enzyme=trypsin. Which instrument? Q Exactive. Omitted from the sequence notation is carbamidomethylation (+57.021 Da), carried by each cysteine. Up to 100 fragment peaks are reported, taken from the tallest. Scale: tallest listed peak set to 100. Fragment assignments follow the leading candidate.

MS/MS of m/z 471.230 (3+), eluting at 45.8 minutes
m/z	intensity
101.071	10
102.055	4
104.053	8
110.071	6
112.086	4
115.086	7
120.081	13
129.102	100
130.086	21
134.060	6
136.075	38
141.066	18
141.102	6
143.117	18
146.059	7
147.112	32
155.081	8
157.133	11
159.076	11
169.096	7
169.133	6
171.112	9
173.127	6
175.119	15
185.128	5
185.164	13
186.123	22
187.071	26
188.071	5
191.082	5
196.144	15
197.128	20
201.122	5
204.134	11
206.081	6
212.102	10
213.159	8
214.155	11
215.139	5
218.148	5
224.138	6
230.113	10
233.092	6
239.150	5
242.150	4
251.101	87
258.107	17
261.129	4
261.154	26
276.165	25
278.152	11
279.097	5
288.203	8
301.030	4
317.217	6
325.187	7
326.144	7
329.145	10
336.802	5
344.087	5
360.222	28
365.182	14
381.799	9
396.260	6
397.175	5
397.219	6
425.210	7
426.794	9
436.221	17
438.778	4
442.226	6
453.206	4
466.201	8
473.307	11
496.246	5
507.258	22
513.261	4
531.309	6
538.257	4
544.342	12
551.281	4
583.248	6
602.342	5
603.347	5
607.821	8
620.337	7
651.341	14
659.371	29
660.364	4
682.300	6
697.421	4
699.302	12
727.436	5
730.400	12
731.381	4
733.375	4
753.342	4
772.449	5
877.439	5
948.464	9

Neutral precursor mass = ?
1410.668 Da, calculated as (m/z − 1.00728) × 3.

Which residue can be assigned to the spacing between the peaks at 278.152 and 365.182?
The interval measures 87.030 and matches serine (S), residue mass 87.032.

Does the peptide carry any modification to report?
The answer is no.

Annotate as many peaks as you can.
y1-H2O 129.102
a2 251.101
imm(Y) 136.075
y1 147.112
y5 507.258
y1-NH3 130.086
y4 436.221
y3 365.182
y2 278.152
int AAS 230.113
int AAS-H2O 212.102
int AEQ 329.145
imm(Q) 101.071
imm(M) 104.053
y6 620.337
int AEQL 442.226
b2 279.097
y8 877.439
imm(E) 102.055
y2-NH3 261.129

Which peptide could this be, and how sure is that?
DYGKAEQLAASMK [90%]